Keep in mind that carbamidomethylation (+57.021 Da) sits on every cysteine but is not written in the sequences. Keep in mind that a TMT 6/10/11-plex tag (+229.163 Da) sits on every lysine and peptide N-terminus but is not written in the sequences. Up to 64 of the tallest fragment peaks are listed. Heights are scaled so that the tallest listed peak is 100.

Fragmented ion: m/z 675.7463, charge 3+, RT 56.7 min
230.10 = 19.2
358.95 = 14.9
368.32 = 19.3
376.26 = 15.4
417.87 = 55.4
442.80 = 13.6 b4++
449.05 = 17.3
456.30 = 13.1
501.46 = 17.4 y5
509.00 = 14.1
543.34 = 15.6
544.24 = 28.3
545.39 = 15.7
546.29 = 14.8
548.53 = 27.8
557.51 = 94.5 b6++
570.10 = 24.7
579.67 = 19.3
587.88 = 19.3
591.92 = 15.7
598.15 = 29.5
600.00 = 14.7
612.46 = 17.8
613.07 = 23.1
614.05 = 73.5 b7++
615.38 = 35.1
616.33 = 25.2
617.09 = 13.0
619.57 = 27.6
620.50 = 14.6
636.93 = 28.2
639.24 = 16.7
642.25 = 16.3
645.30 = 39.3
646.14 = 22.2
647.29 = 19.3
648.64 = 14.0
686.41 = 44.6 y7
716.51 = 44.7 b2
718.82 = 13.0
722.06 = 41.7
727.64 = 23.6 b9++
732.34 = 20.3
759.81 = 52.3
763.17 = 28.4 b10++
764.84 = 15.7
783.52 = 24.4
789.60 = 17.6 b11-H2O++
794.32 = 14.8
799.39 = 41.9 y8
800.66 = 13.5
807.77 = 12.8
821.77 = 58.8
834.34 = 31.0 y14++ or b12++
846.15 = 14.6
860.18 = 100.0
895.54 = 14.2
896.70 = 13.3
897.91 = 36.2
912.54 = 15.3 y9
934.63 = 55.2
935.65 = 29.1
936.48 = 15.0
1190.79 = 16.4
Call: EKPATQLLNAAAALR
How sure: 0.99
Modified residues: only the fixed ones; Molecular formula: C84[13C]8H159N23[15N]2O25; Theoretical neutral mass: 2024.2148 Da; Mass error: +1.1 ppm; Intensity explained: 26%; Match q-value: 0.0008; Observed mass: 2024.217 Da; Order taken from the database: E1-K2, P3-A4, T5-Q6, A11-R15

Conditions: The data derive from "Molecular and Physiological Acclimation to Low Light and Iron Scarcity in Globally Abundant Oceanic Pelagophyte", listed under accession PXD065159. The biological source of the sample is Pelagomonas calceolata. Sample conditions: strain: CCMP1756; material: cells; medium: Aquil synthetic seawater; mixed conditions: iron replete, deplete and resupply at high and low light, day and night, plus pooled reference; fraction: 9. Proteolysis was carried out with trypsin. Instrument: LTQ Orbitrap Velos (fragmentation by CID). Expect fragment mass errors of up to 0.5 m/z.